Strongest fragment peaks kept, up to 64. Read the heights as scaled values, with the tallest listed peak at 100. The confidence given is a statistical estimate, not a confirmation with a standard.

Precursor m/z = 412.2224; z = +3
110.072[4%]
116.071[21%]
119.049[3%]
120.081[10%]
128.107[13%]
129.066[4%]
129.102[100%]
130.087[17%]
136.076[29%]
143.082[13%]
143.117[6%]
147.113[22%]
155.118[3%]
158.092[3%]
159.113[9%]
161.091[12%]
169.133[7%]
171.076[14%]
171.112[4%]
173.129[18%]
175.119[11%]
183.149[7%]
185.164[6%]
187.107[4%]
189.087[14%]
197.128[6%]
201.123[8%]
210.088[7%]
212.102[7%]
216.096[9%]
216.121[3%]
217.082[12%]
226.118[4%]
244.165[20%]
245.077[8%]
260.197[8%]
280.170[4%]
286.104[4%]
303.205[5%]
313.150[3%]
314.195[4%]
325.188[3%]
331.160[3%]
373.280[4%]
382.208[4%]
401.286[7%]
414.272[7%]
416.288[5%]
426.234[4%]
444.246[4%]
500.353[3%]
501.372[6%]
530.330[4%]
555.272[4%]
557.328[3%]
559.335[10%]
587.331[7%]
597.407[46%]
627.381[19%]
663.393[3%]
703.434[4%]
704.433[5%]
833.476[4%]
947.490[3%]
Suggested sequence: VSTDESDKLLK
Confidence: strong
PTMs: none; Elemental formula: C52H91N13O21; Theoretical neutral mass: 1233.6452 Da; Mass error: +0.1 ppm; Backbone bonds with an ion: 6 of 10; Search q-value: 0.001; Protein's organism: Brachypodium distachyon; Order taken from the database: V1-S2, T3-E5, S6-D7
Assigned peaks: 129.102: y1-H2O+; 130.087: y1-NH3+; 147.113: y1+; 159.113: a2+; 187.107: b2+; 260.197: y2+; 373.280: y3+; 501.372: y4+; 703.434: y6+

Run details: The sample was obtained from Brachypodium distachyon. Conditions of this sample: material: leaf; health: healthy; extract: co-immunoprecipitation eluate, in-gel trypsin digest. The protease used was trypsin. Run on Q Exactive HF. Fragment m/z values are singly charged equivalents where a charge could be assigned, and as recorded otherwise.